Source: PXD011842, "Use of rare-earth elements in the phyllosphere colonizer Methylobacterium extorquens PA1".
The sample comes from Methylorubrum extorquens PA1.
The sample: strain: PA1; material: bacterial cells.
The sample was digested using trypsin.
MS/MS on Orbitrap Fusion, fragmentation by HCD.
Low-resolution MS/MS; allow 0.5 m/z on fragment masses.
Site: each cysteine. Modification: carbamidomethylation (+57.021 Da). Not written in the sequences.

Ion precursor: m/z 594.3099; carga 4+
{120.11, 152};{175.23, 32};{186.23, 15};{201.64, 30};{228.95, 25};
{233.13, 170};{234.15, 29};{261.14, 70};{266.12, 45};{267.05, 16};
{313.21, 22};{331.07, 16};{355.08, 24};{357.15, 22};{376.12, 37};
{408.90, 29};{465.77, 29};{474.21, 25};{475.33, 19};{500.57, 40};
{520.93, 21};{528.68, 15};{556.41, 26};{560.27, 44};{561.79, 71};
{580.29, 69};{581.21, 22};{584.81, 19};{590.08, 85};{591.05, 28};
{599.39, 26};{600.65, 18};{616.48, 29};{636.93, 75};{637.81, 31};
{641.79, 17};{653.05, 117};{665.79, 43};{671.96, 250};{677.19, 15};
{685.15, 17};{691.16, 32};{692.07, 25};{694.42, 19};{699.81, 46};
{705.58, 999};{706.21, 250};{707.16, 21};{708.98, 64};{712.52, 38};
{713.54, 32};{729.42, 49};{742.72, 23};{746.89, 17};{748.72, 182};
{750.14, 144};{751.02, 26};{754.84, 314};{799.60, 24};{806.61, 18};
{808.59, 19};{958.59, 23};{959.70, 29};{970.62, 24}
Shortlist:
* LFTGWRDPELTELGIDEARR, 99%
Modified residues: none
Calculated mass: 2373.2077 Da
Precursor mass error: +1.2 ppm
Explained intensity: 62%
Bond coverage: 8 of 19
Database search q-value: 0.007
Precursor neutral mass: 2373.210 Da
Order not shown by the fragments: W5-D7, P8-E9, T11-R19
Assigned peaks: 705.58 -> y18³⁺, 754.84 -> y19³⁺, 671.96 -> y17³⁺, 748.72 -> y19-H2O³⁺ or y19-NH3³⁺, 233.13 -> a2, 120.11 -> immonium F, 750.14 -> y13²⁺, 653.05 -> y16³⁺, 590.08 -> p-H2O⁴⁺, 636.93 -> y11²⁺, 261.14 -> b2, 580.29 -> y10²⁺, 175.23 -> y1, 313.21 -> y2-H2O